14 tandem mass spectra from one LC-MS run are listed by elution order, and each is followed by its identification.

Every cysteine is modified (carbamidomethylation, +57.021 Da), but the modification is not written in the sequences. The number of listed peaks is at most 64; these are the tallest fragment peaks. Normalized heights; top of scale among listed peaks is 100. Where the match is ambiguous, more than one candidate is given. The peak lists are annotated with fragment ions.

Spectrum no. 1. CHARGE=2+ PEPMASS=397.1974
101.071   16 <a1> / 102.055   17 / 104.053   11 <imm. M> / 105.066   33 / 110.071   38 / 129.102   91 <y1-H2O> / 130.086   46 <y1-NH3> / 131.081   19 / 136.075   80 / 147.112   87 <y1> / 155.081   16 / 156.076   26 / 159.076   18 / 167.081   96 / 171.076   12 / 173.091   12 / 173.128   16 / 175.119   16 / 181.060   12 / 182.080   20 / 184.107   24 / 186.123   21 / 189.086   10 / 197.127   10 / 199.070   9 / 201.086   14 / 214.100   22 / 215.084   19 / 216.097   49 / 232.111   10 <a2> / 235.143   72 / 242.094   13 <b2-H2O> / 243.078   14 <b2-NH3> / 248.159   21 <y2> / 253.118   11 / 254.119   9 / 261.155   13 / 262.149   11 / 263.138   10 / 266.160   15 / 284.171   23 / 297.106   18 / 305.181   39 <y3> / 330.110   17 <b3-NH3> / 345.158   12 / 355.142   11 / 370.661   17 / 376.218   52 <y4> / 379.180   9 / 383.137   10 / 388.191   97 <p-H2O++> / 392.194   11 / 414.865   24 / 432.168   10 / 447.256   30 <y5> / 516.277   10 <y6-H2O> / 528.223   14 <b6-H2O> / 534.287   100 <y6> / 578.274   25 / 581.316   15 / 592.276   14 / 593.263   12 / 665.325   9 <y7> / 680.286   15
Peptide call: QMSAAGTK
Assignment confidence: almost certain, 99%
Other possibilities: nothing close
Modifications: none
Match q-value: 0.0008
Neutral mass: 792.380 Da
Order not fixed by the main ion series: none

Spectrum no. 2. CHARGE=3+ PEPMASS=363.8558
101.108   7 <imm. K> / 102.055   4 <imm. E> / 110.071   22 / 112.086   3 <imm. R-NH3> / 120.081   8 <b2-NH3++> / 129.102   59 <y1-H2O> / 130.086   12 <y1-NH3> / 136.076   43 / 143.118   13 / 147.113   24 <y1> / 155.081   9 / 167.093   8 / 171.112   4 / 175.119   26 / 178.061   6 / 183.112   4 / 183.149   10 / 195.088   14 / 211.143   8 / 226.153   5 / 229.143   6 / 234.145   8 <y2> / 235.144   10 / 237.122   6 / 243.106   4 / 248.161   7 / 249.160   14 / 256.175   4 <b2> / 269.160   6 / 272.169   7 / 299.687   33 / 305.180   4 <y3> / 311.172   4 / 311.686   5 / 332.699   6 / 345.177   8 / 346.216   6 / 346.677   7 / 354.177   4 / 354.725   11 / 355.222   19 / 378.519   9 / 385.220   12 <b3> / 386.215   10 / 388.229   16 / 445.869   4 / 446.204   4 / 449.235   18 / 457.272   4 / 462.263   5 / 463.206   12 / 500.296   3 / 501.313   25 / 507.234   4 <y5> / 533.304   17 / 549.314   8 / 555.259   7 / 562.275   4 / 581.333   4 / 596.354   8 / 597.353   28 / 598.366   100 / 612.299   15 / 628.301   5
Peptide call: RVEPTSDASK
Assignment confidence: highly likely, 90%
Other possibilities: nothing close
Modifications: none
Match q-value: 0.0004
Neutral mass: 1088.546 Da
Order not fixed by the main ion series: R1-V2, P4-T5, S6-D7

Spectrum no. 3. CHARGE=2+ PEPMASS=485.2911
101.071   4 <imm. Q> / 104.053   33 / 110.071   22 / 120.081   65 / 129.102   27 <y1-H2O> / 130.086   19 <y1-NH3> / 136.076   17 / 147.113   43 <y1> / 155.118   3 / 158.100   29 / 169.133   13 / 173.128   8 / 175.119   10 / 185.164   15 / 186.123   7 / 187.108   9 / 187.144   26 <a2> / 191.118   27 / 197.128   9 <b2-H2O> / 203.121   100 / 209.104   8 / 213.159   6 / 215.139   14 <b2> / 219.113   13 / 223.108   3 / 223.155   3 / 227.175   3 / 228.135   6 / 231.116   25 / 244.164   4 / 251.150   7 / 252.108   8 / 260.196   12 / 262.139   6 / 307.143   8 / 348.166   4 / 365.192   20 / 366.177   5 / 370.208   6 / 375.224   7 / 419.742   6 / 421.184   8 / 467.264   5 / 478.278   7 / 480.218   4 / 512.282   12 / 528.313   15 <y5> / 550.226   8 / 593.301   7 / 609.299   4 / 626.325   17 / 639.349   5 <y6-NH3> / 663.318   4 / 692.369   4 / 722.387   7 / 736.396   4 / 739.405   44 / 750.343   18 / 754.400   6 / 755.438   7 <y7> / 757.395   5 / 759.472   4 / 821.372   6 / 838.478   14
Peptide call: TLVQPVGQK
Assignment confidence: highly likely, 90%
Other possibilities: nothing close
Modifications: none
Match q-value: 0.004
Neutral mass: 968.568 Da
Order not fixed by the main ion series: T1-L2, V3-Q4, P5-Q8
Probable second peptide in the scan: MVINHLDK (2+, m/z 485.26): b2 231.116, y2 262.139, y3 375.224, y4 512.282, y5 626.325, y6 739.405, y7 838.478

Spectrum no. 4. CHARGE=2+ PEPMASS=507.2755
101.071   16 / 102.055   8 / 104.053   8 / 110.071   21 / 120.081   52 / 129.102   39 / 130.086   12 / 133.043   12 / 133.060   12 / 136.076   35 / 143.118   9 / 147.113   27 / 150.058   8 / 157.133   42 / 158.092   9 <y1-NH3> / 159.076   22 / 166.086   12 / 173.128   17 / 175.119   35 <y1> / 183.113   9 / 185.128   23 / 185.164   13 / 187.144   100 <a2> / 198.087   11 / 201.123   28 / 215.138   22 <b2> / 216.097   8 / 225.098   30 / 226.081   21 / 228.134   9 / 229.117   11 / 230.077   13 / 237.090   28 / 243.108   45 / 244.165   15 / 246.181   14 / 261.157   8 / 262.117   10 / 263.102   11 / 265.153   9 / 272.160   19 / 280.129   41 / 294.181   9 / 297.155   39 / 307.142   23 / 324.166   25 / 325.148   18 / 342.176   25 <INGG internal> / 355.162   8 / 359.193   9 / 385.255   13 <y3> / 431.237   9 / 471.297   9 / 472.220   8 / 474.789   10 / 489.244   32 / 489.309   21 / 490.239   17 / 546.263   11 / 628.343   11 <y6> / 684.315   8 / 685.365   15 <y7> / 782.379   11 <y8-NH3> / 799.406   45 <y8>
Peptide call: TINGGADLPR
Assignment confidence: highly likely, 90%
Other possibilities: nothing close
Modifications: none
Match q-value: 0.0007
Neutral mass: 1012.536 Da
Order not fixed by the main ion series: T1-I2, G5-D7, L8-P9

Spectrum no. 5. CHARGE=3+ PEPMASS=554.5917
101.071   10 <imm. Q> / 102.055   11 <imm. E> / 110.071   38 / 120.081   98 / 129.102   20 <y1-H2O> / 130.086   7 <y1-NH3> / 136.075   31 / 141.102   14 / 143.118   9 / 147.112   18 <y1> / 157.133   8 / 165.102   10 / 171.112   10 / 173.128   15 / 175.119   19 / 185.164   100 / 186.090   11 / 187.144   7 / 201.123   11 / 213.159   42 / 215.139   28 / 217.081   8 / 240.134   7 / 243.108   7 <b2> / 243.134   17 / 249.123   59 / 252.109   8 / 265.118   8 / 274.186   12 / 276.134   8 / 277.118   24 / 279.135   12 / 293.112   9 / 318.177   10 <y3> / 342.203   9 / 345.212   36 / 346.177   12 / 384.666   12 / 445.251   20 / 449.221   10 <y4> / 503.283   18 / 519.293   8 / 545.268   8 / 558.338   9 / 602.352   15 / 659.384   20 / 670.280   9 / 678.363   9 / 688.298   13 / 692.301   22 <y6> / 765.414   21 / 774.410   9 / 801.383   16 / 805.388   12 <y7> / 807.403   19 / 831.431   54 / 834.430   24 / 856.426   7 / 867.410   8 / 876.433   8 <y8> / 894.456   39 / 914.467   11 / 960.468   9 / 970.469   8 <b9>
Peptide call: NQQDAQTAINEMNGK
Assignment confidence: highly likely, 90%
Other possibilities: nothing close
Modifications: none
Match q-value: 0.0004
Neutral mass: 1660.753 Da
Order not fixed by the main ion series: N1-Q2, Q3-T7, N10-E11, N13-G14

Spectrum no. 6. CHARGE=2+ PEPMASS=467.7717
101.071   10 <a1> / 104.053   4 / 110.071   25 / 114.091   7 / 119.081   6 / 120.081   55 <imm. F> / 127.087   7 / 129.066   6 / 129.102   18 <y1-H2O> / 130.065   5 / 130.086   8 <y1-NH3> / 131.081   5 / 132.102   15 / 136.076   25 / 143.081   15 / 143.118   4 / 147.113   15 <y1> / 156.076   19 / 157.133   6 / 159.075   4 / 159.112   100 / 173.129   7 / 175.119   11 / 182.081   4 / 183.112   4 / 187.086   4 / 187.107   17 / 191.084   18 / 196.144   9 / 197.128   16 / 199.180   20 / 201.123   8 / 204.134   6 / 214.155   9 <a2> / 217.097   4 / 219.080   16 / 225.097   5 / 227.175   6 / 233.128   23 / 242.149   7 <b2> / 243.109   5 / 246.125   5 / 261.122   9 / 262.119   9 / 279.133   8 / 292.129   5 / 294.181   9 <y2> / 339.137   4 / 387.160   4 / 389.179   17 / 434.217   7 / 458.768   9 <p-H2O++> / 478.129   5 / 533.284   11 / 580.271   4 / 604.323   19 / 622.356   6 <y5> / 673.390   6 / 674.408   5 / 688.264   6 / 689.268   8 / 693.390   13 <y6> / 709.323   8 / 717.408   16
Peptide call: QIASIQFK
Assignment confidence: highly likely, 95%
Other possibilities: nothing close
Modifications: none
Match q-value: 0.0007
Neutral mass: 933.529 Da
Order not fixed by the main ion series: Q1-I2, S4-Q6

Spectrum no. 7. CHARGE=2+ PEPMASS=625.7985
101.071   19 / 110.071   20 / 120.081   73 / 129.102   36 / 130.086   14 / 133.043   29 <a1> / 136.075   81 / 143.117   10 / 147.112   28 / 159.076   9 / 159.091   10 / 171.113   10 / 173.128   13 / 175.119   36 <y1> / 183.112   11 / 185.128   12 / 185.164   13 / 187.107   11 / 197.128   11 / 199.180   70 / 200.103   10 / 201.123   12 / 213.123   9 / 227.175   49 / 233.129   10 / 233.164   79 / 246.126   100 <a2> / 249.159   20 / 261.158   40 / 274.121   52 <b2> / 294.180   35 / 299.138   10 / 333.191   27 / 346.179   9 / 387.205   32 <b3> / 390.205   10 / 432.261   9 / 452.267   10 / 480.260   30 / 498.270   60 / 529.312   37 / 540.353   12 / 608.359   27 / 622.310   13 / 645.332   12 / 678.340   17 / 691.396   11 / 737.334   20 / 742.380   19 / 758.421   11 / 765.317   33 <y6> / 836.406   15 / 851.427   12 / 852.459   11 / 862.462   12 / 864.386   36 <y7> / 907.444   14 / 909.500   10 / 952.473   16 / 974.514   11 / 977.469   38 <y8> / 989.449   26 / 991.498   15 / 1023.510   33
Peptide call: CLLVTNDEMR
Assignment confidence: highly likely, 90%
Other possibilities: nothing close
Modifications: only the fixed ones
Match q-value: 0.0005
Neutral mass: 1249.582 Da
Order not fixed by the main ion series: C1-L2, T5-M9

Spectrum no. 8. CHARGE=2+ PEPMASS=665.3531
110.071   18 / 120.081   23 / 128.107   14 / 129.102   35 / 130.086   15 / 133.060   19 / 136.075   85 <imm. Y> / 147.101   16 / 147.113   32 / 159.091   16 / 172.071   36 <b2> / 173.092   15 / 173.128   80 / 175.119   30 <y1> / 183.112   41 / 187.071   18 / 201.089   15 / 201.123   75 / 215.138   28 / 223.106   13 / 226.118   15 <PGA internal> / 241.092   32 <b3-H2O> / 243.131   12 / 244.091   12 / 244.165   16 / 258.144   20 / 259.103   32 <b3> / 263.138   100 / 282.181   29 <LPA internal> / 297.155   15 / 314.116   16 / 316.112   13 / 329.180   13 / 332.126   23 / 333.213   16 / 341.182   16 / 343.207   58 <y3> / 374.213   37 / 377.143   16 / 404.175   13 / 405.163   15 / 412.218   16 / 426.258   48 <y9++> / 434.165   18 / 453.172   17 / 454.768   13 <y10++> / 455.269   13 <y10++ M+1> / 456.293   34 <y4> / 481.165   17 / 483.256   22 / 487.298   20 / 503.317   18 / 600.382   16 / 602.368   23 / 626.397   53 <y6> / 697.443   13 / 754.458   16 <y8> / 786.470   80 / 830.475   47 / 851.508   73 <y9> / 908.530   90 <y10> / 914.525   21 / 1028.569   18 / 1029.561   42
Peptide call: GNSYGPGAGILPAR
Assignment confidence: highly likely, 90%
Other possibilities: nothing close
Modifications: none
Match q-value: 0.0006
Neutral mass: 1328.692 Da
Order not fixed by the main ion series: G1-N2, G7-A8, G9-I10, P12-A13

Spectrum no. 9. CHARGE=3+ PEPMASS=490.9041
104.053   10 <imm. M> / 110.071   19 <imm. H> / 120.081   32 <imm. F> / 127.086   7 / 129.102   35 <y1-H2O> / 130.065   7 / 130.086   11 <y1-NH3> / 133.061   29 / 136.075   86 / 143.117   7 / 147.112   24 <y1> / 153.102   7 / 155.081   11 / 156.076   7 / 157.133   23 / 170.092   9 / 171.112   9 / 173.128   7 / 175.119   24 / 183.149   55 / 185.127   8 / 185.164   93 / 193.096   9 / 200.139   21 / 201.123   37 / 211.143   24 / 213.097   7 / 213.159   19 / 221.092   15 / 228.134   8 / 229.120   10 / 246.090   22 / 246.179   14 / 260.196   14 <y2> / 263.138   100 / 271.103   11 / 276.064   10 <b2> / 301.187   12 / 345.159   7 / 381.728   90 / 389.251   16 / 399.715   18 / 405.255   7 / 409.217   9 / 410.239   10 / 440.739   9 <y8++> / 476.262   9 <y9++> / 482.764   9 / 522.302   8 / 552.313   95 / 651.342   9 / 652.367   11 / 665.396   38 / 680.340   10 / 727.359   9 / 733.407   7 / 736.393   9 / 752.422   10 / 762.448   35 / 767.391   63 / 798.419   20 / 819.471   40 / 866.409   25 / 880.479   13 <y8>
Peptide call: DCMIAHGAAHFLK
Assignment confidence: highly likely, 90%
Other possibilities: nothing close
Modifications: only the fixed ones
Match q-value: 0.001
Neutral mass: 1469.690 Da
Order not fixed by the main ion series: D1-C2, M3-I4, H6-F11
Probable second peptide in the scan: YGPIYTLR (2+, m/z 491.77): y1 175.119, b2 221.092, y3 389.251, y4 552.313, y5 665.396, y6 762.448, y7 819.471

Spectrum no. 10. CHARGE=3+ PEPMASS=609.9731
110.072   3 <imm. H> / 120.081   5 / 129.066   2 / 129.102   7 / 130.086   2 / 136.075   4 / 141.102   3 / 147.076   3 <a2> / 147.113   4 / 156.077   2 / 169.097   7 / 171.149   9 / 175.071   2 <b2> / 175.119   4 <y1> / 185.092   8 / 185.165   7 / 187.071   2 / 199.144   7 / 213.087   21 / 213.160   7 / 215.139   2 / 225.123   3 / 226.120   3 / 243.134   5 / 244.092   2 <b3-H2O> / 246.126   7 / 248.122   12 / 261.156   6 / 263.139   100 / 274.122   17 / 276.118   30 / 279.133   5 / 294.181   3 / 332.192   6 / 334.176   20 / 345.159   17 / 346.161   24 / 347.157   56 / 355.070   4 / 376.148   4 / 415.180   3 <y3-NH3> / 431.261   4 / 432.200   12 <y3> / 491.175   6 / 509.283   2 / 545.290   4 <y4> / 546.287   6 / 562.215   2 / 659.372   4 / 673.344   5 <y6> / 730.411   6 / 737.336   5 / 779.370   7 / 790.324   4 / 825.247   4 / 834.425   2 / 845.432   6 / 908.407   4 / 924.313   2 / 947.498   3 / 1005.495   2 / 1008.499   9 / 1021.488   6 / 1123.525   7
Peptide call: SSSLVGHITSDAGALPCR
Assignment confidence: highly likely, 90%
Other possibilities: nothing close
Modifications: only the fixed ones
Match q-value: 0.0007
Neutral mass: 1826.897 Da
Order not fixed by the main ion series: S3-A12, G13-A14, P16-C17

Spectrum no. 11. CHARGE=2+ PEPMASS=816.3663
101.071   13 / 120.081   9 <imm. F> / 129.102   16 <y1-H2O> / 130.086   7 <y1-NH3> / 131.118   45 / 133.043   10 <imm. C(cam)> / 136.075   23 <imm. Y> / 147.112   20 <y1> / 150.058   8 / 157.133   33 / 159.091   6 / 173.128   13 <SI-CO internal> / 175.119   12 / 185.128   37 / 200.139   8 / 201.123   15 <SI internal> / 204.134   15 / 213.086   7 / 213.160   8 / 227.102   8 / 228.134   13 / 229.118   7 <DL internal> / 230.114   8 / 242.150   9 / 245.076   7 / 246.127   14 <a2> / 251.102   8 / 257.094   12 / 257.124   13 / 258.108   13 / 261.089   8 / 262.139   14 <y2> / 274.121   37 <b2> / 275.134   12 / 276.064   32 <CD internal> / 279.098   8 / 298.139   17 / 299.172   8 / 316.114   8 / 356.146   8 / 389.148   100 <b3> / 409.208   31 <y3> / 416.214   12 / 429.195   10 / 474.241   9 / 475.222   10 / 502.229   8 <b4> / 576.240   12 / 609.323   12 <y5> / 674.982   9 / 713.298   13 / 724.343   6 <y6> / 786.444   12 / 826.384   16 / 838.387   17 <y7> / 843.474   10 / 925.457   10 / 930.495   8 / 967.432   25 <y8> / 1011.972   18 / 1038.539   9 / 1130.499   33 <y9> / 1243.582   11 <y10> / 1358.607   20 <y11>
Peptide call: LCDLYENDSIFDK
Assignment confidence: almost certain, 99%
Other possibilities: nothing close
Modifications: only the fixed ones
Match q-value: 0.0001
Neutral mass: 1630.718 Da
Order not fixed by the main ion series: L1-C2, S9-I10

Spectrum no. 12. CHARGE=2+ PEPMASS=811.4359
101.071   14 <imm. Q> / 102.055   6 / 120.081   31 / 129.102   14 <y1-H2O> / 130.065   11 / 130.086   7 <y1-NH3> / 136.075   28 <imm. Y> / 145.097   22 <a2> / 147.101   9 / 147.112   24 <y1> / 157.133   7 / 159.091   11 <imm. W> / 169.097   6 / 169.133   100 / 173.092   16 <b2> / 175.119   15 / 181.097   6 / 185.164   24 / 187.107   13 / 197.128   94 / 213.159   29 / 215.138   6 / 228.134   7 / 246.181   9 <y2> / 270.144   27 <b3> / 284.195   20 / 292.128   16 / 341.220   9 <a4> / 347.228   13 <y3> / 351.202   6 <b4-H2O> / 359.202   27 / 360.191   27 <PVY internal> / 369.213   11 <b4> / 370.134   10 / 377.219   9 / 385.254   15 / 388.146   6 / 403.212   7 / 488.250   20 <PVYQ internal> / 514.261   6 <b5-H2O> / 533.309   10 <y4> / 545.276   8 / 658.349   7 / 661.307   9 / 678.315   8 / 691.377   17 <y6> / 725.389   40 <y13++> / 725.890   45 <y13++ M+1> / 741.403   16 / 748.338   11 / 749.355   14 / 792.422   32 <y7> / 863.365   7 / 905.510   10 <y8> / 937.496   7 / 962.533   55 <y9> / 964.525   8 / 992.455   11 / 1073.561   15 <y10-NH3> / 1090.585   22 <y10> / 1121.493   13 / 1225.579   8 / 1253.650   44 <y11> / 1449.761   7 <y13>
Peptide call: TAPVYQGITGTWTVK
Assignment confidence: almost certain, 99%
Other possibilities: nothing close
Modifications: none
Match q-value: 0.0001
Neutral mass: 1620.857 Da
Order not fixed by the main ion series: T1-A2, G10-T11
Probable second peptide in the scan: VPSGYLESEFQETTDSGSNPMR (3+, m/z 811.03): y1 175.119, b2 197.128, y3 403.212, y6 661.307, y7 748.338, y8 863.365

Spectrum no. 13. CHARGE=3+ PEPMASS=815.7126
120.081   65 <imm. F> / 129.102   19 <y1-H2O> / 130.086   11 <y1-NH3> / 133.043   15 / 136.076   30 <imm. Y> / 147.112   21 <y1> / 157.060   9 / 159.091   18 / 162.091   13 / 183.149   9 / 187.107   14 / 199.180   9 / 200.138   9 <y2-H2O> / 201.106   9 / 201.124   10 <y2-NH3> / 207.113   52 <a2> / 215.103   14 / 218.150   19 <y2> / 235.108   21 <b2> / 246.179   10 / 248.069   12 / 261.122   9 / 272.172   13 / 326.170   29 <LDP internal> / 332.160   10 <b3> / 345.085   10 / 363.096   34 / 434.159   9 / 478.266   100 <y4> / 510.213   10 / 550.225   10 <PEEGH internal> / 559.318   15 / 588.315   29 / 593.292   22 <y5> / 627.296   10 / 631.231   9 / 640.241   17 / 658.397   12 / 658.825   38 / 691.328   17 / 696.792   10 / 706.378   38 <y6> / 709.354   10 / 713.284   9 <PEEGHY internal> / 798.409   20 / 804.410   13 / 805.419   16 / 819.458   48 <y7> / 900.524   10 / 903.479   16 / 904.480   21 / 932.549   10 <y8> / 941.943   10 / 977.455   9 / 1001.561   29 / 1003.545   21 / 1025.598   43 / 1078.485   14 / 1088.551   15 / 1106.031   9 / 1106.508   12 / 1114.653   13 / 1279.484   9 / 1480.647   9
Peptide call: FSPEEGHYYDSSNILLDPYAK
Assignment confidence: highly likely, 90%
Other possibilities: nothing close
Modifications: none
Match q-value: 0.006
Neutral mass: 2444.116 Da
Order not fixed by the main ion series: F1-S2, E4-N13, P18-Y19

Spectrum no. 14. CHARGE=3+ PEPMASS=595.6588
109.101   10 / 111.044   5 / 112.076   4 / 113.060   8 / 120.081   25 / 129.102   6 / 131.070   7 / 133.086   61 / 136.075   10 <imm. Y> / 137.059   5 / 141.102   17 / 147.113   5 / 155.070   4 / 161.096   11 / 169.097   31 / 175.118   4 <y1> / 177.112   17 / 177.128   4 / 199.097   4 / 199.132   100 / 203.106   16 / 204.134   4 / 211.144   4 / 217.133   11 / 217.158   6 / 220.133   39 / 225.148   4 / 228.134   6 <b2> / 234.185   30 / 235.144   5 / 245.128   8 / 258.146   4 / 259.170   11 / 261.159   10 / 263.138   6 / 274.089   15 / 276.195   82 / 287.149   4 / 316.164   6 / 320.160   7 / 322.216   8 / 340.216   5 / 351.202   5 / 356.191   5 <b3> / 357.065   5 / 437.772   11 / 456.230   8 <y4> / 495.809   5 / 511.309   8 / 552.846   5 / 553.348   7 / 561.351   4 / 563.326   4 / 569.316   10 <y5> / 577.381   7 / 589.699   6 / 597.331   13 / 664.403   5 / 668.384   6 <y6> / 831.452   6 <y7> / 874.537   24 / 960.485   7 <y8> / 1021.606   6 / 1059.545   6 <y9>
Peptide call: INQISAVVEYVLSGHR
Assignment confidence: highly likely, 90%
Other possibilities: nothing close
Modifications: none
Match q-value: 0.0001
Neutral mass: 1783.955 Da
Order not fixed by the main ion series: I1-N2, I4-V7, S13-H15

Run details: The sample comes from Arabidopsis thaliana. Enzymatic digestion was performed using trypsin. Acquisition details: instrument LTQ, fragmentation HCD.